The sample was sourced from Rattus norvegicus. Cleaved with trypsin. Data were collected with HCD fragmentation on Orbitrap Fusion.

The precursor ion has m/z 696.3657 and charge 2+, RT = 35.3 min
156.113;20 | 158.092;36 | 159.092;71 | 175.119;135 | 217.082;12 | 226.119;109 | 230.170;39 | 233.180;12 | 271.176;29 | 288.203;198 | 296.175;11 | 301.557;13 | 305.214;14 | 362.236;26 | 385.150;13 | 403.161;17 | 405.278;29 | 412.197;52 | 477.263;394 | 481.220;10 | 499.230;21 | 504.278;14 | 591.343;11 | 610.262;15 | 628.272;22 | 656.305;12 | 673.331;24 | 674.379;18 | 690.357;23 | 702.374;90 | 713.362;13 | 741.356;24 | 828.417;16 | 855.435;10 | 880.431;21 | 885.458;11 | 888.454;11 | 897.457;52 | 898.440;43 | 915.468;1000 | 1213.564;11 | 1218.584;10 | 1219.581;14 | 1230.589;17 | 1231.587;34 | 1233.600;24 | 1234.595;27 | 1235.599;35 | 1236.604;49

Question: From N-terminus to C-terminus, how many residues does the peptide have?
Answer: It has 9 residues.

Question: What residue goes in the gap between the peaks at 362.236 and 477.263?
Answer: Difference 115.027, in line with aspartate (D) (residue mass 115.027).

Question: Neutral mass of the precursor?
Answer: It comes to 1390.717 Da, via (m/z − 1.00728) × 2.

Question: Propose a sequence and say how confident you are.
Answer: [+304.2071]-GDPQWSELR
Posterior probability: 99%
Close rivals: n/a

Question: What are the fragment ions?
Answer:
* 915.47 = y7
* 477.26 = b2
* 288.20 = y2
* 175.12 = y1
* 226.12 = int. PQ
* 702.37 = b4
* 159.09 = imm(W)
* 897.46 = y7-H2O
* 412.20 = int. PQW
* 898.44 = y7-NH3
* 158.09 = y1-NH3
* 271.18 = y2-NH3
* 362.24 = b1
* 673.33 = y5-NH3
* 741.36 = int. PQWSEL
* 690.36 = y5
* 628.27 = int. PQWSE
* 499.23 = int. PQWS
* 674.38 = a4
* 403.16 = int. WSE
* 305.21 = whole tag
* 504.28 = y4
* 385.15 = int. WSE-H2O
* 217.08 = int. SE
* 888.45 = b5

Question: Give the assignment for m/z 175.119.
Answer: m/z 175.119 is y1: the last residue (R), charge 1+.